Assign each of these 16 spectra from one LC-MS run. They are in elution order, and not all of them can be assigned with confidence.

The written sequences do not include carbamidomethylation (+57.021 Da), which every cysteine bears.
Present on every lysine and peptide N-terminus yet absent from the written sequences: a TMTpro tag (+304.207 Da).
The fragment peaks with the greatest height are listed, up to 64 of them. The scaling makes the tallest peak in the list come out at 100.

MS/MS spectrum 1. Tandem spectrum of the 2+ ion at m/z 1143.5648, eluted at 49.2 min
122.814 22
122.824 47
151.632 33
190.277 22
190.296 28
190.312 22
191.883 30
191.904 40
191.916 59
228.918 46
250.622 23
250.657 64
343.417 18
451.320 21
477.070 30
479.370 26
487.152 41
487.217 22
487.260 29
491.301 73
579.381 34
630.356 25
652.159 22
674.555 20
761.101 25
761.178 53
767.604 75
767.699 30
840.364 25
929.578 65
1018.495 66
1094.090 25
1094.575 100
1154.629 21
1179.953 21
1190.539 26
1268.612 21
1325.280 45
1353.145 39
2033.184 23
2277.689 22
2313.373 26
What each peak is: 451.320 y1 +K, 579.381 y2 +Q, 929.578 y6, 1268.612 y9 +GDS(ph), 630.356 b3 +THS, 1018.495 b6 +LCN(deam), 1190.539 b8 +GD, 1094.575 precursor-H3PO4^2
Putative peptide: THSLCN(deam)GDS(ph)PGPVQK [80%] / something else [20%]

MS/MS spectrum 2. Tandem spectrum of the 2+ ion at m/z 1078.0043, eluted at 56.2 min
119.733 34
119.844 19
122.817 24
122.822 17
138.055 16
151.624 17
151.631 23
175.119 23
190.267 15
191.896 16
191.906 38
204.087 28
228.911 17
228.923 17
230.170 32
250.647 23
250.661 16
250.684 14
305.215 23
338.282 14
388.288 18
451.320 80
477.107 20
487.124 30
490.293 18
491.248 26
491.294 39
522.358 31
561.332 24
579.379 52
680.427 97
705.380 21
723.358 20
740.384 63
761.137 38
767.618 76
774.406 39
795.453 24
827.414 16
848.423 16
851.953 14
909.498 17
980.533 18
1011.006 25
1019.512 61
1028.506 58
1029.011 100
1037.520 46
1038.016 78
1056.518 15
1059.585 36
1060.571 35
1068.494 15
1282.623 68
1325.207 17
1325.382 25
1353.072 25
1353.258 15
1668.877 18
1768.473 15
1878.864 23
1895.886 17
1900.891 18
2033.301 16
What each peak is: 175.119 y1 +R, 740.384 y7, 827.414 y8 +S, 1056.518 y10 +QT, 1282.623 y12 +PE, 490.293 b3 +GGA, 561.332 b4 +A, 705.380 b6 +GS, 723.358 y7-NH3, 774.406 b7-H3PO4, 1028.506 precursor-H3PO4^2, 1068.494 precursor-H2O^2, 305.215 whole tag, 1029.011 precursor-H3PO4^2 13C
Putative peptide: GGAAGSS(ph)PEQTSPPGGAWR via the M+1 peak [85%] / something else [15%]
PTMs: phosphorylation on S7
Formula: C82[13C]7H138N25[15N]2O33P

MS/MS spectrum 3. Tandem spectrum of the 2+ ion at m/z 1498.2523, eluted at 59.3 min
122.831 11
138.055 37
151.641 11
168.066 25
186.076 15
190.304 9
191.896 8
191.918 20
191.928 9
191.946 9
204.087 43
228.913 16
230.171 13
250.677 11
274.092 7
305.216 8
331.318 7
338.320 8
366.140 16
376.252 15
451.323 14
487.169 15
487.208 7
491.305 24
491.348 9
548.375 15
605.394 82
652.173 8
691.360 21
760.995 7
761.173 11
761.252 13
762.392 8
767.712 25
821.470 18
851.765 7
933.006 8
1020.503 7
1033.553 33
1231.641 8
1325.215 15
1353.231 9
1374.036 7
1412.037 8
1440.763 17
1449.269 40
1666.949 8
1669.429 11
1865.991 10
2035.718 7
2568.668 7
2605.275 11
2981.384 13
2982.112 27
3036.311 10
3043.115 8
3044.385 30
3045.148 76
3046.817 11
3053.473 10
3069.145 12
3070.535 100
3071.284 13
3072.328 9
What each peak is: 451.323 y1 +K, 548.375 y2 +P, 605.394 y3 +G, 821.470 y5 +TN(deam), 1033.553 y7 +PD, 376.252 b1 +A, 691.360 b4 +EAD, 762.392 b5 +A, 1020.503 b8 +SGN, 1666.949 b11 +LTK, 933.006 b13-H3PO4^2, 1449.269 precursor-H3PO4^2, 305.216 whole tag
Putative peptide: AEADASGNLTKES(ph)PDTN(deam)GPK [90%]
PTMs: phosphorylation on S13 and deamidation on N17
Formula: C105[13C]21H207N26[15N]6O48P

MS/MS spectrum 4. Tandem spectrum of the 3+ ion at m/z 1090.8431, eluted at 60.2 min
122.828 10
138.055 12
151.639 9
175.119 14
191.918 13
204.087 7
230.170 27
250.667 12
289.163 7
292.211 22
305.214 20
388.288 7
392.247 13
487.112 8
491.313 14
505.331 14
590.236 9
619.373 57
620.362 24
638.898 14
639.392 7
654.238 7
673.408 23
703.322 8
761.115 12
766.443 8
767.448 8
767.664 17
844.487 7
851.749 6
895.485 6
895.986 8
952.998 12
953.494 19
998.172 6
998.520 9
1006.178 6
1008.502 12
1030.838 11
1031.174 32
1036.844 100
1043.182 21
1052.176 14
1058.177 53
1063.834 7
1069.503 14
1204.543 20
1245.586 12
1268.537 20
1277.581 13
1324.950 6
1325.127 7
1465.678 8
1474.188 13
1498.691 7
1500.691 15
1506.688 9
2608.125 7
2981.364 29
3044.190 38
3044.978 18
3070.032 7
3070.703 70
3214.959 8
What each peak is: 175.119 y1 +R, 654.238 y5, 1268.537 y12, 392.247 b1 +S, 505.331 b2 +L, 619.373 b3 +N, 844.487 b5 +PQ, 638.898 b6^2 +K, 2981.364 b22, 590.236 y5-CH4SO, 703.322 y6-CH4SO, 1204.543 y12-CH4SO, 1277.581 y21-H3PO4^2, 673.408 b7-H3PO4^2, 766.443 b9-H3PO4^2, 895.485 b11-H3PO4^2, 952.998 b12-H3PO4^2, 1058.177 precursor-H3PO4^3, 1069.503 precursor-CH4SO^3, 305.214 whole tag, 895.986 b11-H3PO4^2 13C, 953.494 b12-H3PO4^2 13C
Putative peptide: SLNPQKS(ph)GEEEDSGSAAQLGM(ox)CN(deam)R [75%] / SLNPQKS(ph)GEEEDSGSAAQ(deam)LGM(ox)CNR [10%]

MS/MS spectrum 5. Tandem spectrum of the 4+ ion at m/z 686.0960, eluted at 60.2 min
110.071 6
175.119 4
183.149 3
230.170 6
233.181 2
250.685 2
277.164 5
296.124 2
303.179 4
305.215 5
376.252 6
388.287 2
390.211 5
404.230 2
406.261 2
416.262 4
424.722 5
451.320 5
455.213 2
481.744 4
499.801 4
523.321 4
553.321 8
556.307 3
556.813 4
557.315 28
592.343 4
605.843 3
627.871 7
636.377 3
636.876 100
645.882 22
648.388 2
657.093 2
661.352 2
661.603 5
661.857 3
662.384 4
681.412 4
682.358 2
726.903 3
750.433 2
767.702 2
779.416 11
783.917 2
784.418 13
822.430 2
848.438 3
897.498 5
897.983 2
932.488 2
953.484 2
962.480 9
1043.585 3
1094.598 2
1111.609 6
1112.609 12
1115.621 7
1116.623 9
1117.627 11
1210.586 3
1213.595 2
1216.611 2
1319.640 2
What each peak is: 175.119 y1 +R, 303.179 y2 +Q, 416.262 y3 +I, 553.321 y4 +H, 277.164 y4^2, 682.358 y5 +E, 779.416 y6 +P, 390.211 y6^2, 406.261 b1 +T, 499.801 b3^2 +CK, 557.315 b4^2 +D, 605.843 b5^2 +P, 662.384 b6^2 +I, 726.903 b7^2 +E, 784.418 b8^2 +D, 897.983 b10^2 +IN, 848.438 y7-H3PO4, 424.722 y7-H3PO4^2, 962.480 y8-H3PO4, 481.744 y8-H3PO4^2, 1319.640 y11-H3PO4, 932.488 b11-H3PO4^2, 1210.586 b15-H2O^2, 661.352 precursor-H3PO4^4, 455.213 DPIE internal, 110.071 imm(H), 305.215 whole tag, 661.603 precursor-H3PO4^4 13C, 661.857 precursor-H3PO4^4 13C2
Putative peptide: TCKDPIEDINS(ph)PEHIQR via the M+1 peak [99%]
PTMs: phosphorylation on S11
Formula: C101[13C]14H189N28[15N]4O40PS

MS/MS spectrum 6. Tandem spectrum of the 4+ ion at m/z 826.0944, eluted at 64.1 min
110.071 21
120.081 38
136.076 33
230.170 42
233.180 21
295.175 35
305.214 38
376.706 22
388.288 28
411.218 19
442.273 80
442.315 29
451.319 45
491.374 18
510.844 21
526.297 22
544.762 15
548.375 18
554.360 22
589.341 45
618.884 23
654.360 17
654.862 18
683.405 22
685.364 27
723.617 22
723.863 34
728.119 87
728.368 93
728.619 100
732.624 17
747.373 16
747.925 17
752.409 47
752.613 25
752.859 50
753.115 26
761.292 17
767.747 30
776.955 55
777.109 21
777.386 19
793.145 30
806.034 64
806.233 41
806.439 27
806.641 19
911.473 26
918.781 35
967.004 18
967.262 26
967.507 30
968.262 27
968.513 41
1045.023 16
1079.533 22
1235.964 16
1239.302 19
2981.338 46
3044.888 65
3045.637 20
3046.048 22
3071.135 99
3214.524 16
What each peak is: 451.319 y1 +K, 442.315 y2^2 +K, 510.844 y3^2 +H, 554.360 y4^2 +S, 618.884 y5^2 +E, 683.405 y6^2 +E, 747.925 y7^2 +E, 442.273 b1 +H, 589.341 b2 +F, 295.175 b2^2, 752.409 b3 +Y, 376.706 b3^2, 911.473 y10-H3PO4^2, 411.218 b4-H3PO4^2, 110.071 imm(H), 120.081 imm(F), 136.076 imm(Y), 305.214 whole tag
Putative peptide: HFYS(ph)S(ph)S(ph)ES(ph)EEEEESHKK [99%]
PTMs: phosphorylation on S4, phosphorylation on S5, phosphorylation on S6 and phosphorylation on S8
Formula: C111[13C]21H204N26[15N]6O57P4

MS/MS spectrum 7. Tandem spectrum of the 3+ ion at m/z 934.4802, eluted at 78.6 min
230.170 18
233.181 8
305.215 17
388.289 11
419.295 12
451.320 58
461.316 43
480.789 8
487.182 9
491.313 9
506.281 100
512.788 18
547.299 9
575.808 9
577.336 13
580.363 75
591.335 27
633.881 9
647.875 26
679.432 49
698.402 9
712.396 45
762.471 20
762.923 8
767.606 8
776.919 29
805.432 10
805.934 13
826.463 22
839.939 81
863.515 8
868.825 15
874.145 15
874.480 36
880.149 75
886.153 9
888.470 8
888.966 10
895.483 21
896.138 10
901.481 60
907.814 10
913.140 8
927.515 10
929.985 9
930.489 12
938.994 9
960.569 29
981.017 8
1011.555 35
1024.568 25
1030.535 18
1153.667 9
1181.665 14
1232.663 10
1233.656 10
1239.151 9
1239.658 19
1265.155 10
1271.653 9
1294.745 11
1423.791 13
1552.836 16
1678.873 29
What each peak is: 451.320 y1 +K, 580.363 y2 +E, 679.432 y3 +V, 826.463 y4 +M(ox), 927.515 y5 +T, 1024.568 y6 +P, 512.788 y6^2, 461.316 b1 +R, 1011.555 b7, 506.281 b7^2, 1181.665 b9 +GL, 591.335 b9^2, 1294.745 b10 +L, 647.875 b10^2, 1423.791 b11 +E, 712.396 b11^2, 1552.836 b12 +E, 776.919 b12^2, 805.432 b13^2 +G, 762.471 y4-CH4SO, 863.515 y5-CH4SO, 960.569 y6-CH4SO, 480.789 y6-CH4SO^2, 547.299 y7-H3PO4^2, 575.808 y8-H3PO4^2, 1678.873 b14-H3PO4, 839.939 b14-H3PO4^2, 888.470 b15-H3PO4^2, 938.994 b16-H3PO4^2, 1153.667 a9, 901.481 precursor-H3PO4^3, 305.215 whole tag, 805.934 b13^2 13C, 888.966 b15-H3PO4^2 13C
Putative peptide: RPGPSPDGLLEEGS(ph)PTM(ox)VEK via the M+1 peak [99%]
PTMs: phosphorylation on S14 and oxidation on M17
Formula: C105[13C]14H197N26[15N]4O42PS

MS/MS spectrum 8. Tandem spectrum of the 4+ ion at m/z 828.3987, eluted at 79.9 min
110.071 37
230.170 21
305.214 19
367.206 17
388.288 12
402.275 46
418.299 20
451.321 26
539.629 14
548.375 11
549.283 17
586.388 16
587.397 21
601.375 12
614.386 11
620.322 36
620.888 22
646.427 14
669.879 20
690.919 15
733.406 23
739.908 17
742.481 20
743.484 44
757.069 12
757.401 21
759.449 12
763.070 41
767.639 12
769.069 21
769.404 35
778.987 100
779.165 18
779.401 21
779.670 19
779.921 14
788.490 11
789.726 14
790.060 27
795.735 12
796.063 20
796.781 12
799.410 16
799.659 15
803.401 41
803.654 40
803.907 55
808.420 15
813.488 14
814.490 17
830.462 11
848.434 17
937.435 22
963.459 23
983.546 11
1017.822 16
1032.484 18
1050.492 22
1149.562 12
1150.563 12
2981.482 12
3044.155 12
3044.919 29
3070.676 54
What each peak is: 451.321 y1 +K, 402.275 y4^2 +PVR, 669.879 y9^2, 549.283 b2 +ED, 620.322 b3 +A, 733.406 b4 +L, 848.434 b5 +D, 963.459 b6 +D, 1050.492 b7 +S, 1149.562 b8 +V, 620.888 y9-H3PO4^2, 739.908 y11-H3PO4^2, 1032.484 b7-H2O, 937.435 b16-H3PO4^2, 803.654 precursor-H3PO4^4, 110.071 imm(H), 305.214 whole tag, 803.907 precursor-H3PO4^4 13C, 1150.563 b8 13C
Putative peptide: EDALDDSVSSSSVHAS(ph)PLASS(ph)PVRK via the M+1 peak [75%] / EDALDDSVSSSSVHAS(ph)PLAS(ph)SPVRK via the M+1 peak [20%]
These differ only in where the modification sits.

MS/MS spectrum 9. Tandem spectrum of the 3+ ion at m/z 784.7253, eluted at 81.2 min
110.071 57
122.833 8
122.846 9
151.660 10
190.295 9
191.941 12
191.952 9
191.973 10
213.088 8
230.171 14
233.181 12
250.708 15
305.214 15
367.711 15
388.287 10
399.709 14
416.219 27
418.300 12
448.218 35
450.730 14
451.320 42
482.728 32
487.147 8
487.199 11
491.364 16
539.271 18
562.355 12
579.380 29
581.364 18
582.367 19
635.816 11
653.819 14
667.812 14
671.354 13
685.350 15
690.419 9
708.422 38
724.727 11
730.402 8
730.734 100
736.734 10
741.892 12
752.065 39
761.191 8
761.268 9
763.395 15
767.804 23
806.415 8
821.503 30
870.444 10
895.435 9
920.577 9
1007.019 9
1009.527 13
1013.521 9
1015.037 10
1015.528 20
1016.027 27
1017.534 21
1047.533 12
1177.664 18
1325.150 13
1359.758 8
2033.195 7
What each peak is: 451.320 y1 +K, 579.380 y2 +Q, 708.422 y3 +E, 821.503 y4 +L, 920.577 y5 +V, 1177.664 y7 +PC, 895.435 b5, 448.218 b5^2, 562.355 y2-NH3, 690.419 y3-H2O, 1359.758 y9-H3PO4, 482.728 b6-H3PO4^2, 539.271 b7-H3PO4^2, 667.812 b9-H3PO4^2, 752.065 precursor-H3PO4^3, 763.395 precursor-CH4SO^3, 305.214 whole tag
Putative peptide: M(ox)DRGN(deam)S(ph)LPCVLEQK [90%]
PTMs: oxidation on M1, deamidation on N5 and phosphorylation on S6
Formula: C83[13C]14H165N22[15N]4O34PS2

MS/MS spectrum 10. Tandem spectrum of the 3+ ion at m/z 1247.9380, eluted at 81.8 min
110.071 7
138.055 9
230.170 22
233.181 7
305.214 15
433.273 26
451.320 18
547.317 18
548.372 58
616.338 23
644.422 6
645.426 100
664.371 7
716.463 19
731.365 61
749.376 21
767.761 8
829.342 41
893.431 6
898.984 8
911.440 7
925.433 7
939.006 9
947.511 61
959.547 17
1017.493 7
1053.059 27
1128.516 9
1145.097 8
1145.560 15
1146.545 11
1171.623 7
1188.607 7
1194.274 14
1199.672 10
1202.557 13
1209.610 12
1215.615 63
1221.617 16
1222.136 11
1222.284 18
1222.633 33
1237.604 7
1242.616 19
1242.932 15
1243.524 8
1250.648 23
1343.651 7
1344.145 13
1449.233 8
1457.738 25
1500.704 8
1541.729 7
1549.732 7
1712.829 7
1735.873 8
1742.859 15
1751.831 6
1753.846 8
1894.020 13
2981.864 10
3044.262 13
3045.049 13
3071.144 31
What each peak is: 451.320 y1 +K, 548.372 y2 +P, 1128.516 b8, 925.433 b15^2, 1017.493 b17^2 +IA, 110.071 imm(H), 305.214 whole tag
Putative peptide: SASM(ox)NESTPTGITDHIAQGPEPNLEES(ph)PK [90%]
PTMs: oxidation on M4 and phosphorylation on S27
Formula: C142[13C]14H252N37[15N]4O60PS

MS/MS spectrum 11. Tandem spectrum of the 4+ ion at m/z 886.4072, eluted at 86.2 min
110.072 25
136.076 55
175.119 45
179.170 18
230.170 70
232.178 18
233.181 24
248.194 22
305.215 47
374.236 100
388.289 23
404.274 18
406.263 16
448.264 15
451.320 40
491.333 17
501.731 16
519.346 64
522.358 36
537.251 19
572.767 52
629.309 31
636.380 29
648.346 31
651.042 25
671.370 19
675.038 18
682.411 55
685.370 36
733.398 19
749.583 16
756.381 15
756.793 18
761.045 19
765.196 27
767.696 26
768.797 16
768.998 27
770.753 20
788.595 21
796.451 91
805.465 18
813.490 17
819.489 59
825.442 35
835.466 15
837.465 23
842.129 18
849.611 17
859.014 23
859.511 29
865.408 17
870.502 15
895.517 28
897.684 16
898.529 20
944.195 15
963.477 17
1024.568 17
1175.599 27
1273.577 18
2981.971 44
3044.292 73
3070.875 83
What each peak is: 175.119 y1 +R, 825.442 y7, 1273.577 y11, 406.263 b1 +T, 519.346 b2 +L, 682.411 b3 +Y, 796.451 b4 +N, 895.517 b5 +V, 1024.568 b6 +E, 1175.599 y11-H3PO4, 110.072 imm(H), 136.076 imm(Y), 305.215 whole tag
Putative peptide: TLYNVEEEDNTPSTHFSPPSS(ph)PSMVVHR via the M+1 peak [65%] / TLYNVEEEDN(deam)TPSTHFSPPS(ph)SPSMVVHR [10%] / TLYNVEEEDNTPSTHFSPPS(ph)SPSMVVHR via the M+1 peak [10%]

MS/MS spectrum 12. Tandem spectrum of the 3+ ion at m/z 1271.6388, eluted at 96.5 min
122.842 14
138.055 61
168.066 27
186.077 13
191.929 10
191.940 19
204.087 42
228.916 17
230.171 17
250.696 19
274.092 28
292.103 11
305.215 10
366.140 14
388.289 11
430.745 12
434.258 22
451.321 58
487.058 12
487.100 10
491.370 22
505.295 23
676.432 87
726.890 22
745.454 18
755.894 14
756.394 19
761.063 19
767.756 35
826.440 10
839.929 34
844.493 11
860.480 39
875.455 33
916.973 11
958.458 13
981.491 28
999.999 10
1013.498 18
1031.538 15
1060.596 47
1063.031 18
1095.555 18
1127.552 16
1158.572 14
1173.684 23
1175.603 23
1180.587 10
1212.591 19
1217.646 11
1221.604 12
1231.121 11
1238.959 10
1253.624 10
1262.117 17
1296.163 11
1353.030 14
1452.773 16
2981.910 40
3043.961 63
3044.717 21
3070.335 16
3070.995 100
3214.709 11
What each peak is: 451.321 y1 +K, 676.432 y3 +PQ, 958.458 y5 +DS(ph), 1158.572 y7 +SI, 1180.587 y18^2, 434.258 b1 +E, 505.295 b2 +A, 1452.773 b7, 726.890 b7^2, 839.929 b9^2 +PE, 875.455 b10^2 +A, 1013.498 b12^2 +M(ox)E, 1063.031 b13^2 +V, 1127.552 b14^2 +E, 1221.604 b16^2 +TS, 745.454 y4-H3PO4, 860.480 y5-H3PO4, 430.745 y5-H3PO4^2, 1060.596 y7-H3PO4, 1173.684 y8-H3PO4, 1212.591 b16-H2O^2, 1262.117 b17-H2O^2, 305.215 whole tag
Putative peptide: EAPKEECPEAM(ox)EVETSVISIDS(ph)PQK via the M+1 peak [99%]
PTMs: oxidation on M11 and phosphorylation on S22
Formula: C141[13C]21H267N32[15N]6O59PS2

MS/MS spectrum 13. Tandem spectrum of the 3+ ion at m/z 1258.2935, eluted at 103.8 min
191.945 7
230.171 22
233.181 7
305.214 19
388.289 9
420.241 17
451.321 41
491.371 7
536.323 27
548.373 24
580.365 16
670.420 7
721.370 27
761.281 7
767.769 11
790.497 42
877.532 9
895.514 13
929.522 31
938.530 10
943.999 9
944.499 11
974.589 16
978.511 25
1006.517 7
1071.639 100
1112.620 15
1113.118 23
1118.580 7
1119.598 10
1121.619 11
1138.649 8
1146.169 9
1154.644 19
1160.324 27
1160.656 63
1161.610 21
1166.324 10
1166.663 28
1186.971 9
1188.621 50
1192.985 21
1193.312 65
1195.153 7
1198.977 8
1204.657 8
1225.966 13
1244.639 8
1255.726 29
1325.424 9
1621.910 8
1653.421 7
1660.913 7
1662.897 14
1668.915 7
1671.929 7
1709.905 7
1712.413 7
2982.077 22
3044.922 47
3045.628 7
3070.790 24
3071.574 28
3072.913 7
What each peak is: 451.321 y1 +K, 580.365 y2 +E, 790.497 y4 +PI, 877.532 y5 +S, 974.589 y6 +P, 1071.639 y7 +P, 536.323 y7^2, 1255.726 y9 +PS, 420.241 b1 +D, 721.370 b4 +VSD, 1006.517 b6 +ER, 1119.598 b7 +L, 943.999 b11^2, 1621.910 y13-H3PO4, 1195.153 y17-H3PO4^2, 1188.621 b8-H3PO4, 978.511 b12-H3PO4^2, 305.214 whole tag, 944.499 b11^2 13C
Putative peptide: DVSDERLS(ph)PAKS(ph)PSLS(ph)PSPPSPIEK [80%] / DVSDERLS(ph)PAKS(ph)PS(ph)LSPSPPSPIEK [15%]
These differ only in where the modification sits.

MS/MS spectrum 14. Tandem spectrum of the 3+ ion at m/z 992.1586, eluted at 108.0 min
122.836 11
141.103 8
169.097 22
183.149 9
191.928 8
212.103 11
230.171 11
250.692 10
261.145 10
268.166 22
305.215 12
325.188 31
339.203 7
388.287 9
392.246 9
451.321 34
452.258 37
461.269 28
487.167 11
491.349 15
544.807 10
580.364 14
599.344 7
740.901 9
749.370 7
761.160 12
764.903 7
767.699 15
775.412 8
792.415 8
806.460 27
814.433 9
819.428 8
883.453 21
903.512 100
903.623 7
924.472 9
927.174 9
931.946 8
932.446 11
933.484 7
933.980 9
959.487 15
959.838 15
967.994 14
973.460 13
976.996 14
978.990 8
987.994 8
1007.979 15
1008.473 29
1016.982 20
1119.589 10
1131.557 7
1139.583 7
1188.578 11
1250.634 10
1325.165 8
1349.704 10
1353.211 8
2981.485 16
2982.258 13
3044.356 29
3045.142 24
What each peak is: 261.145 y2 +LE, 599.344 y6, 740.901 b9^2, 931.946 b13^2, 1188.578 b18^2, 775.412 b10-H3PO4^2, 933.484 b14-H3PO4^2, 973.460 b14-H2O^2, 976.996 b15-H3PO4^2, 1016.982 b15-H2O^2, 1139.583 b18-H3PO4^2, 305.215 whole tag, 932.446 b13^2 13C, 933.980 b14-H3PO4^2 13C
Putative peptide: EKEAAGGNDS(ph)SGATSPIN(deam)PAVALE [70%] / EKEAAGGNDS(ph)SGATSPINPAVALE via the M+1 peak [15%] / something else [15%]
The extra dalton could be deamidation or an isotope peak.

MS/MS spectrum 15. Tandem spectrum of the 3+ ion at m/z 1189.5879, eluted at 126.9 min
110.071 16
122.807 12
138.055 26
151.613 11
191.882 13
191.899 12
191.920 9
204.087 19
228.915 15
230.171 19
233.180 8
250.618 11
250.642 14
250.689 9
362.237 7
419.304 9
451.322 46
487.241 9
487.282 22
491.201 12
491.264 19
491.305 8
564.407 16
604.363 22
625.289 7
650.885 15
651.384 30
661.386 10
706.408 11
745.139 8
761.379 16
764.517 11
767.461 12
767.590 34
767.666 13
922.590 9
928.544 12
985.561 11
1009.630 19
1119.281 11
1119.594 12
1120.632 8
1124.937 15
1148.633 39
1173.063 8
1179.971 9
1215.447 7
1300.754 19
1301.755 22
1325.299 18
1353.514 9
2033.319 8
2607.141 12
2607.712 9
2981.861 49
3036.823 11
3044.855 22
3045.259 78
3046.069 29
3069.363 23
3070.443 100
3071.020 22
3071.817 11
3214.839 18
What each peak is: 451.322 y1 +K, 564.407 y2 +I, 764.517 y4 +SL, 922.590 y6 +SA, 1009.630 y7 +S, 1300.754 y10 +PGH, 650.885 y10^2, 362.237 b1 +G, 604.363 b3 +LQ(deam), 661.386 b4 +G, 928.544 b7 +PGL, 985.561 b8 +G, 706.408 y11-NH3^2, 110.071 imm(H), 1301.755 y10 13C
Putative peptide: GLQ(deam)GPGLGY(ph)PT(ph)SSTEDLQPGHSSASLIK [90%]
PTMs: deamidation on Q3, phosphorylation on Y9 and phosphorylation on T11
Formula: C137[13C]14H244N34[15N]4O56P2

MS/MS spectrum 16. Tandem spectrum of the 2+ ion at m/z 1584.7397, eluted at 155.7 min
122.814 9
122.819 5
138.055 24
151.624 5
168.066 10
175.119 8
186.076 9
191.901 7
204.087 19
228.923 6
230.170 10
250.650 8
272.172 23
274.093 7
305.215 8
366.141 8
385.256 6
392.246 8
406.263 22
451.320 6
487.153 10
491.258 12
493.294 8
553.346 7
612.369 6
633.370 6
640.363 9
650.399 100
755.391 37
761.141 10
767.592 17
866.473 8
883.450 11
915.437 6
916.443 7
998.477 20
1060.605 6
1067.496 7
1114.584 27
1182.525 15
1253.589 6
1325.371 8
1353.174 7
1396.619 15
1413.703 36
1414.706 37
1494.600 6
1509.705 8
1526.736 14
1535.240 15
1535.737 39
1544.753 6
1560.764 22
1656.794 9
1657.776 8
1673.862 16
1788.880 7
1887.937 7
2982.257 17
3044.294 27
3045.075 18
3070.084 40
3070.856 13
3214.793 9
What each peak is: 175.119 y1 +R, 272.172 y2 +P, 385.256 y3 +L, 553.346 y5 +PA, 650.399 y6 +P, 866.473 y8 +SE, 1114.584 y10 +FT, 1413.703 y13 +PSD, 1560.764 y14 +F, 1673.862 y15 +I, 1788.880 y16 +D, 1887.937 y17 +V, 406.263 b1 +T, 493.294 b2 +S, 640.363 b3 +F, 755.391 b4 +D, 883.450 b5 +Q, 998.477 b6 +D, 1494.600 b10, 633.370 y6-NH3, 1067.496 b7-H3PO4, 1182.525 b8-H3PO4, 1396.619 b10-H3PO4, 1509.705 b11-H3PO4, 612.369 a3, 1535.240 precursor-H3PO4^2, 305.215 whole tag, 1414.706 y13 13C, 1535.737 precursor-H3PO4^2 13C
Putative peptide: TSFDQDS(ph)DVDIFPSDFTSEPPALPR via the M+1 peak [99%]
PTMs: phosphorylation on S7
Formula: C131[13C]7H205N30[15N]2O51P

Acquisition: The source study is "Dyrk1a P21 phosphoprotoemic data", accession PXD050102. Sample from Mus musculus. Whole brains snap-frozen, trypsin-digested, fractionated by solid-phase extraction; phosphopeptides enriched by site-specific antibody immunoaffinity (protein A beads); LC-MS/MS on Orbitrap Fusion. Sample conditions: material: whole brain; time: postnatal day 21; extract: phosphopeptide immunoaffinity enrichment. Digestion: trypsin. Instrument: Orbitrap Fusion, HCD.